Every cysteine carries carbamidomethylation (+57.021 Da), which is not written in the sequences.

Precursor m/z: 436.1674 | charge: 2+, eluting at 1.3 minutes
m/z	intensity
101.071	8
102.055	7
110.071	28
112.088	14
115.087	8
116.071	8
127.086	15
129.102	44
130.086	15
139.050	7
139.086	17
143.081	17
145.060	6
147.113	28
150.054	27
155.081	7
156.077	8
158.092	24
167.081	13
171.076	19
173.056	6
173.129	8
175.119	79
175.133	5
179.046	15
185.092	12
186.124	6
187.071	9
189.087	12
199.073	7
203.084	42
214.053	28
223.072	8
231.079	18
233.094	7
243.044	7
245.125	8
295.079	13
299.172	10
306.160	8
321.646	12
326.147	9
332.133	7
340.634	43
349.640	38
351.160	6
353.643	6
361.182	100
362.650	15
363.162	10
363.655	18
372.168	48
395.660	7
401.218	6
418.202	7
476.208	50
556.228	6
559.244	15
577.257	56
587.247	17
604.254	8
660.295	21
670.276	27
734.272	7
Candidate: M(+15.99)M(+15.99)TDGER
Certainty: almost certain
Mods: oxidation on M1 and oxidation on M2 | Chemical formula: C31H54N10O15S2 | Theoretical neutral mass: 870.3212 Da | Precursor mass error: -1.0 ppm | Explained intensity: 36% | Backbone bonds with an ion: 5 of 6 | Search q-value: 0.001 | Precursor neutral mass: 870.320 Da
Labelled peaks:
y1	175.119
y3	361.182
y4	476.208
y5	577.257
y6^2+	362.650
b2	295.079
y1-17	158.092
y5-18	559.244
y6-64	660.295
y6-18^2+	353.643
b2-64	231.079
imm(E)	102.055
imm(R-17)	112.088

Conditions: Enzymatic digestion was performed using trypsin. MS/MS on Q Exactive, fragmentation by HCD.